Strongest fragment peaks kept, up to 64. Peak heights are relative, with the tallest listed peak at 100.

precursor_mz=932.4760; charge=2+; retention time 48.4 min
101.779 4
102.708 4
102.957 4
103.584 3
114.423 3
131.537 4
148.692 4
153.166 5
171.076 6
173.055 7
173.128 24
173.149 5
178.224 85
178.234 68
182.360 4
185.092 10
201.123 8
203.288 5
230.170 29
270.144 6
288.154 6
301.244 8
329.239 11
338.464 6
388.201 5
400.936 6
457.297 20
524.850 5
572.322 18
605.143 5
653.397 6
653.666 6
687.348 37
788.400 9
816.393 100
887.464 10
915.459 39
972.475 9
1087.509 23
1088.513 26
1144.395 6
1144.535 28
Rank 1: [TMT6plex]-VQDDEVGDGTTSVTVL
P(correct): 99%
Alternative assignments: none close
Mods: a TMT 6/10/11-plex tag on the N-terminus; Explained intensity: 62%; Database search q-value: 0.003; Protein: T-complex protein 1 subunit beta (Cct2, Q5XIM9); Protein positions: 90-105; Neutral mass: 1862.937 Da; Cleavage: one end was not made by the enzyme; Order taken from the database: T10-L16
Assignments:
ion	m/z
int. GD	173.055
int. VT-CO	173.128
int. VT	201.123
intact tag	230.170
int. TSV-H2O	270.144
int. TSV	288.154
a1	301.244
b1	329.239
b2	457.297
b3	572.322
b4	687.348
a5	788.400
b5	816.393
a6	887.464
b6	915.459
b7	972.475
b8	1087.509
b8 iso1	1088.513
b9	1144.535

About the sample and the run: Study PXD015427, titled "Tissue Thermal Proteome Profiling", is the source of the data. Sample: Rattus norvegicus. The sample was digested using trypsin. MS2 spectra: HCD, acquired on Q Exactive.